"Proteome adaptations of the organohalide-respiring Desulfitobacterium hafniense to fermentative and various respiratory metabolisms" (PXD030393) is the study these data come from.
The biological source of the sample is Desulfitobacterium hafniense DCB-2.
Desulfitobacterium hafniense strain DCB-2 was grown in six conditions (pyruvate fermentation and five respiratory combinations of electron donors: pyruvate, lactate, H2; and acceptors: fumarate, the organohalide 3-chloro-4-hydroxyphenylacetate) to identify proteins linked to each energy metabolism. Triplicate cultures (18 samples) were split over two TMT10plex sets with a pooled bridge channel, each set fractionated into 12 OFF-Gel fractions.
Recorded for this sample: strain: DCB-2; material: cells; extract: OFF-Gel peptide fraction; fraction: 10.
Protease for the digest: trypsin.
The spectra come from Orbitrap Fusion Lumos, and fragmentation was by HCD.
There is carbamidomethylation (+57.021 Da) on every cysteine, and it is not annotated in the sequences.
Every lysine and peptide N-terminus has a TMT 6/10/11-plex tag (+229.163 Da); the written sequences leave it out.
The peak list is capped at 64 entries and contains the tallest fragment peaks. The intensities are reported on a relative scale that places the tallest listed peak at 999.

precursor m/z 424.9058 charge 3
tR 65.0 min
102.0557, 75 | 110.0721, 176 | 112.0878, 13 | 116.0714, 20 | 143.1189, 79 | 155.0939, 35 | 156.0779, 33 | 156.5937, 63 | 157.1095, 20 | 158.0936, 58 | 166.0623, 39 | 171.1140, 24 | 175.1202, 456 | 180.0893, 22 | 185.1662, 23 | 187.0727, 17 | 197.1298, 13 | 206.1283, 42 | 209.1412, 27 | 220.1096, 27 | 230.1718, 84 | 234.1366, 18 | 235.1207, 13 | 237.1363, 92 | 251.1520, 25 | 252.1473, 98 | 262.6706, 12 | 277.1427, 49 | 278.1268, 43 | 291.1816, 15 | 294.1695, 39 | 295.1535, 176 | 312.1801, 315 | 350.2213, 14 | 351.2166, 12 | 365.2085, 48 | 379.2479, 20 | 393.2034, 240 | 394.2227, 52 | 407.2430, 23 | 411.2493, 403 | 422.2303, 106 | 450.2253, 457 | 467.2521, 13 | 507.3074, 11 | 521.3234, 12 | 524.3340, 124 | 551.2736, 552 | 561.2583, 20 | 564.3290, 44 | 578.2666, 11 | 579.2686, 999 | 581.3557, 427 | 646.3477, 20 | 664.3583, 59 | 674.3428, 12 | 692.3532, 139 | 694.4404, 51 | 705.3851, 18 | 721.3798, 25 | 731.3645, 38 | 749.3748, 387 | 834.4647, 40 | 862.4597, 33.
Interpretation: M[Dioxidation]GELGLVHR
Assignment confidence: probable, 90%
Molecular formula: C51[13C]4H94N15[15N]O16S | Precursor error: +7.6 ppm | Share of listed intensity explained: 92% | Backbone bonds with an ion: 8 of 8 | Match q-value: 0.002 | From protein: Threonine--tRNA ligase (thrS, B8FZH0) | Taxon: Desulfitobacterium hafniense
Peak assignments:
102.0557, 75 immonium E | 110.0721, 176 immonium H | 112.0878, 13 immonium R-NH3 | 116.0714, 20 ? | 143.1189, 79 int(LG-CO) | 155.0939, 35 ? | 156.0779, 33 ? | 156.5937, 63 y(2)(2+) | 157.1095, 20 y(1)-H2O | 158.0936, 58 y(1)-NH3 | 166.0623, 39 ? | 171.1140, 24 int(LG) | 175.1202, 456 y(1) | 180.0893, 22 ? | 185.1662, 23 ? | 187.0727, 17 int(GE) | 197.1298, 13 ? | 206.1283, 42 y(3)(2+) | 209.1412, 27 int(VH-CO) | 220.1096, 27 ? | 230.1718, 84 intact tag | 234.1366, 18 ? | 235.1207, 13 ? | 237.1363, 92 int(VH) | 251.1520, 25 ? | 252.1473, 98 ? | 262.6706, 12 y(4)(2+) | 277.1427, 49 ? | 278.1268, 43 ? | 291.1816, 15 y(5)(2+) | 294.1695, 39 y(2)-H2O | 295.1535, 176 y(2)-NH3 | 312.1801, 315 y(2) | 350.2213, 14 int(LVH) | 351.2166, 12 ? | 365.2085, 48 a(1) | 379.2479, 20 ? | 393.2034, 240 b(1) | 394.2227, 52 y(3)-NH3 | 407.2430, 23 int(GLVH) | 411.2493, 403 y(3) | 422.2303, 106 a(2) | 450.2253, 457 b(2) | 467.2521, 13 ? | 507.3074, 11 y(4)-NH3 | 521.3234, 12 ? | 524.3340, 124 y(4) | 551.2736, 552 a(3) | 561.2583, 20 b(3)-H2O | 564.3290, 44 y(5)-NH3 | 578.2666, 11 ? | 579.2686, 999 b(3) | 581.3557, 427 y(5) | 646.3477, 20 ? | 664.3583, 59 a(4) | 674.3428, 12 b(4)-H2O | 692.3532, 139 b(4) | 694.4404, 51 y(6) | 705.3851, 18 ? | 721.3798, 25 a(5) | 731.3645, 38 b(5)-H2O | 749.3748, 387 b(5) | 834.4647, 40 a(6) | 862.4597, 33 b(6).